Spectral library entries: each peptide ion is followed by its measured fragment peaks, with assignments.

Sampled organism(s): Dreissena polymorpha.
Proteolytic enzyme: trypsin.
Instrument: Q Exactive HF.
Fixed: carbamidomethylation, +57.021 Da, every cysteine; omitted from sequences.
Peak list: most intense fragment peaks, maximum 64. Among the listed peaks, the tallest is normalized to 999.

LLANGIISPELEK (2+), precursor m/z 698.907
mz=101.0714 | h=59
mz=102.0552 | h=145 | label=immonium E
mz=110.0716 | h=604
mz=119.0493 | h=137
mz=120.0810 | h=440
mz=124.0870 | h=68
mz=127.0865 | h=178
mz=129.1023 | h=812 | label=y(1)-H2O+
mz=130.0651 | h=155
mz=130.0863 | h=57 | label=y(1)-NH3+
mz=136.0756 | h=887
mz=143.1175 | h=282
mz=147.1124 | h=144 | label=y(1)+
mz=158.0926 | h=61
mz=159.0911 | h=138
mz=171.1123 | h=123
mz=172.0714 | h=71
mz=173.1283 | h=69
mz=175.0863 | h=157
mz=175.1189 | h=433
mz=183.1493 | h=168
mz=185.1279 | h=120
mz=186.0877 | h=72
mz=199.1806 | h=999 | label=a(2)+
mz=201.1235 | h=118
mz=207.1130 | h=123
mz=213.0865 | h=155
mz=215.1390 | h=65
mz=227.1026 | h=161
mz=227.1751 | h=745 | label=b(2)+
mz=239.0933 | h=57
mz=240.1338 | h=140
mz=243.1083 | h=175 | label=internal ANG
mz=276.1654 | h=250
mz=285.1545 | h=70 | label=internal NGI
mz=288.2025 | h=153
mz=298.2105 | h=63 | label=b(3)+
mz=311.1716 | h=200
mz=314.1338 | h=72 | label=internal SPE
mz=339.1661 | h=69
mz=340.1861 | h=132 | label=internal PEL
mz=356.1928 | h=69 | label=internal LANG
mz=389.2382 | h=165 | label=y(3)+
mz=424.2572 | h=58
mz=452.2488 | h=135 | label=b(5)-NH3+
mz=469.2200 | h=102
mz=548.2814 | h=59
mz=556.2613 | h=65
mz=615.3350 | h=689 | label=y(5)+
mz=661.3575 | h=57
mz=689.3588 | h=165
mz=702.3696 | h=573 | label=y(6)+
mz=796.3934 | h=72
mz=802.4402 | h=70
mz=815.4527 | h=510 | label=y(7)+
mz=841.4203 | h=124
mz=928.5195 | h=73 | label=y(8)+
mz=942.4670 | h=132
mz=985.5489 | h=206 | label=y(9)+
mz=1079.5350 | h=116
mz=1080.5206 | h=121
mz=1099.5999 | h=129 | label=y(10)+
mz=1153.5991 | h=66 | label=y(11)-NH3+
mz=1170.6290 | h=167 | label=y(11)+
Certainty: 0.99

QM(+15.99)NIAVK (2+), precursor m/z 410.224
mz=70.0658 | h=28
mz=72.0815 | h=663 | label=immonium V
mz=84.0450 | h=253 | label=immonium Q-NH3
mz=84.0760 | h=24
mz=84.0814 | h=492 | label=immonium K-NH3
mz=86.0970 | h=374 | label=immonium L/I
mz=101.0715 | h=117 | label=a(1)+
mz=102.0551 | h=29
mz=129.1024 | h=769 | label=y(1)-H2O+
mz=130.0864 | h=588 | label=y(1)-NH3+
mz=136.0754 | h=119
mz=138.0556 | h=46
mz=139.0869 | h=27
mz=143.1177 | h=76 | label=internal AV-CO
mz=147.1129 | h=999 | label=y(1)+
mz=155.0820 | h=29
mz=167.0820 | h=263
mz=171.1122 | h=29 | label=internal AV
mz=175.1181 | h=21
mz=183.1493 | h=21
mz=184.1081 | h=32
mz=185.1295 | h=21 | label=internal IA
mz=185.1648 | h=83
mz=195.0763 | h=420
mz=200.1387 | h=110 | label=internal NI-CO
mz=212.1030 | h=28 | label=b(2)-CH4SO+
mz=213.1610 | h=34
mz=213.1852 | h=127
mz=228.1344 | h=132 | label=internal NI
mz=228.1705 | h=23 | label=y(2)-H2O+
mz=229.1153 | h=65
mz=246.1812 | h=329 | label=y(2)+
mz=259.0746 | h=277 | label=b(2)-NH3+
mz=262.1401 | h=33
mz=276.1015 | h=22 | label=b(2)+
mz=278.6304 | h=25
mz=299.1736 | h=123 | label=internal NIA
mz=305.6790 | h=19
mz=309.1189 | h=82
mz=317.2185 | h=471 | label=y(3)+
mz=345.1209 | h=29
mz=369.2190 | h=186
mz=369.7149 | h=85
mz=372.1320 | h=66 | label=b(3)-H2O+
mz=372.2209 | h=22
mz=373.1180 | h=266 | label=b(3)-NH3+
mz=377.1824 | h=27
mz=394.2080 | h=31
mz=401.2176 | h=206 | label=parent-H2O++
mz=421.2180 | h=23
mz=422.2019 | h=21
mz=430.3003 | h=80 | label=y(4)+
mz=441.1789 | h=84
mz=457.2226 | h=37
mz=458.2062 | h=149
mz=485.2184 | h=213 | label=b(4)-H2O+
mz=486.2022 | h=116 | label=b(4)-NH3+
mz=492.2552 | h=120
mz=527.3217 | h=30 | label=y(5)-NH3+
mz=544.3456 | h=213 | label=y(5)+
mz=556.2534 | h=217 | label=b(5)-H2O+
mz=557.2435 | h=69 | label=b(5)-NH3+
mz=600.3698 | h=25
mz=655.3165 | h=21
Certainty: 0.99

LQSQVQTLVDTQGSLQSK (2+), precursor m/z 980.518
mz=136.0752 | h=302
mz=138.0549 | h=691
mz=147.1123 | h=422 | label=y(1)+
mz=168.0647 | h=126
mz=175.1180 | h=126
mz=204.0861 | h=390
mz=204.1338 | h=611
mz=211.1434 | h=123
mz=216.0975 | h=627 | label=internal QS
mz=225.1225 | h=150 | label=b(2)-NH3+
mz=226.1544 | h=123
mz=227.1024 | h=284
mz=232.1396 | h=428
mz=234.1442 | h=270 | label=y(2)+
mz=242.1491 | h=800 | label=b(2)+
mz=244.1652 | h=953
mz=267.1080 | h=166
mz=303.2023 | h=255
mz=315.1650 | h=280 | label=internal SQV
mz=325.1863 | h=322
mz=329.1802 | h=273 | label=b(3)+
mz=341.1805 | h=118
mz=344.1527 | h=130
mz=345.1757 | h=141 | label=y(3)-NH3+
mz=356.1431 | h=302
mz=358.2078 | h=169
mz=374.2386 | h=120
mz=391.1451 | h=152
mz=422.2019 | h=122
mz=439.2274 | h=146 | label=b(4)-H2O+
mz=457.2391 | h=118 | label=b(4)+
mz=475.2878 | h=270 | label=y(4)+
mz=493.2035 | h=294
mz=556.3082 | h=316 | label=b(5)+
mz=568.3440 | h=267
mz=569.3448 | h=370
mz=613.3294 | h=760
mz=619.3419 | h=485 | label=y(6)+
mz=635.3121 | h=150
mz=636.3154 | h=157
mz=664.3160 | h=136
mz=665.3097 | h=400
mz=682.3812 | h=165
mz=848.4461 | h=676 | label=y(8)+
mz=894.4836 | h=351
mz=894.9946 | h=648
mz=963.4740 | h=999 | label=y(9)+
mz=971.4880 | h=136
mz=1006.5071 | h=240
mz=1062.5353 | h=886 | label=y(10)+
mz=1174.5310 | h=127
mz=1175.6296 | h=578 | label=y(11)+
mz=1276.6786 | h=612 | label=y(12)+
mz=1293.7626 | h=593
mz=1294.7728 | h=759
mz=1319.6798 | h=117
mz=1386.7018 | h=133
mz=1387.7098 | h=417 | label=y(13)-NH3+
mz=1390.7415 | h=167
mz=1404.7328 | h=586 | label=y(13)+
mz=1450.7222 | h=173
mz=1503.8005 | h=367 | label=y(14)+
mz=1715.9260 | h=151
mz=1718.8774 | h=176 | label=y(16)+
Certainty: 0.99

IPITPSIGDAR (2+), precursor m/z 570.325
mz=84.0449 | h=12
mz=84.0814 | h=62
mz=86.0970 | h=543 | label=immonium L/I
mz=98.0608 | h=19
mz=102.0555 | h=12
mz=110.0716 | h=83
mz=120.0809 | h=92
mz=126.0555 | h=19
mz=129.1023 | h=61
mz=136.0757 | h=59
mz=157.1340 | h=14
mz=159.0914 | h=16
mz=171.1124 | h=19 | label=internal IG
mz=173.1287 | h=64 | label=internal SI-CO
mz=175.1187 | h=112 | label=y(1)+
mz=183.1493 | h=759 | label=a(2)+
mz=185.0917 | h=14 | label=internal PS
mz=186.1238 | h=14
mz=187.1448 | h=16 | label=internal IT-CO
mz=201.1236 | h=18 | label=internal SI
mz=211.1442 | h=745 | label=b(2)+
mz=215.1388 | h=88 | label=internal IT
mz=217.1368 | h=22
mz=229.1286 | h=21 | label=y(2)-NH3+
mz=246.1560 | h=762 | label=y(2)+
mz=268.1652 | h=61
mz=294.1807 | h=92 | label=internal PIT-H2O
mz=306.2166 | h=15 | label=b(3)-H2O+
mz=312.1917 | h=364 | label=internal PIT
mz=324.2266 | h=45 | label=b(3)+
mz=358.1902 | h=100 | label=y(7)++
mz=399.7090 | h=16 | label=y(8)-H2O++
mz=407.2630 | h=13 | label=b(4)-H2O+
mz=408.7144 | h=78 | label=y(8)++
mz=418.2037 | h=54 | label=y(4)+
mz=425.2760 | h=86 | label=b(4)+
mz=470.2221 | h=64 | label=internal PSIGD
mz=504.7726 | h=45 | label=y(10)-H2O++
mz=513.7809 | h=96 | label=y(10)++
mz=531.2901 | h=38 | label=y(5)+
mz=618.3185 | h=123 | label=y(6)+
mz=697.3626 | h=19 | label=y(7)-H2O+
mz=698.3470 | h=20 | label=y(7)-NH3+
mz=715.3732 | h=999 | label=y(7)+
mz=772.3942 | h=114
mz=781.4111 | h=23
mz=799.3983 | h=15 | label=y(8)-NH3+
mz=816.4208 | h=611 | label=y(8)+
mz=818.4131 | h=14
mz=894.4938 | h=16 | label=b(9)+
mz=911.4861 | h=18 | label=y(9)-H2O+
mz=929.5040 | h=327 | label=y(9)+
mz=1026.5610 | h=126 | label=y(10)+
Certainty: 0.99

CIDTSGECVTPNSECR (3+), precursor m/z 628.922
mz=130.0857 | h=24
mz=133.0426 | h=191 | label=a(1)+
mz=136.0756 | h=35
mz=147.1121 | h=35
mz=155.1171 | h=26
mz=158.0917 | h=27 | label=y(1)-NH3+
mz=161.0375 | h=27
mz=166.0614 | h=25
mz=171.0759 | h=27
mz=175.1188 | h=202 | label=y(1)+
mz=183.1129 | h=36 | label=internal VT-H2O
mz=185.0553 | h=26
mz=187.0709 | h=53 | label=internal GE
mz=195.0876 | h=38
mz=199.1073 | h=30 | label=internal TP
mz=201.1233 | h=40 | label=internal VT
mz=212.1017 | h=79 | label=internal PN
mz=213.6583 | h=137
mz=216.0970 | h=26
mz=225.0986 | h=30
mz=226.1195 | h=38
mz=227.1022 | h=302
mz=229.1009 | h=28
mz=232.1112 | h=46
mz=237.1336 | h=107
mz=243.1442 | h=52
mz=246.1019 | h=25
mz=246.1274 | h=356 | label=a(2)+
mz=249.0973 | h=26
mz=251.1489 | h=32
mz=253.0913 | h=27
mz=256.0931 | h=32
mz=259.0913 | h=44
mz=274.1224 | h=51 | label=b(2)+
mz=335.1476 | h=152 | label=y(2)+
mz=347.0989 | h=29 | label=internal GEC
mz=361.1518 | h=28 | label=a(3)+
mz=373.1468 | h=45 | label=y(6)-NH3++
mz=374.1555 | h=999
mz=381.6619 | h=138 | label=y(6)++
mz=389.1470 | h=39 | label=b(3)+
mz=402.2447 | h=42
mz=423.7328 | h=31
mz=472.1756 | h=28
mz=515.1882 | h=36
mz=515.3265 | h=36
mz=542.3026 | h=136
mz=551.2222 | h=102 | label=y(4)+
mz=559.2148 | h=50 | label=b(5)-H2O+
mz=634.2485 | h=82 | label=b(6)+
mz=638.3234 | h=43
mz=648.2357 | h=51 | label=y(5)-NH3+
mz=665.2662 | h=135 | label=y(5)+
mz=670.3593 | h=48
mz=709.4119 | h=48
mz=745.2834 | h=111 | label=b(7)-H2O+
mz=762.3194 | h=949 | label=y(6)+
mz=819.3443 | h=81
mz=826.3842 | h=39
mz=832.3108 | h=88
mz=863.3677 | h=246 | label=y(7)+
mz=870.4240 | h=98
mz=913.4130 | h=119
mz=962.4291 | h=40 | label=y(8)+
Certainty: 0.99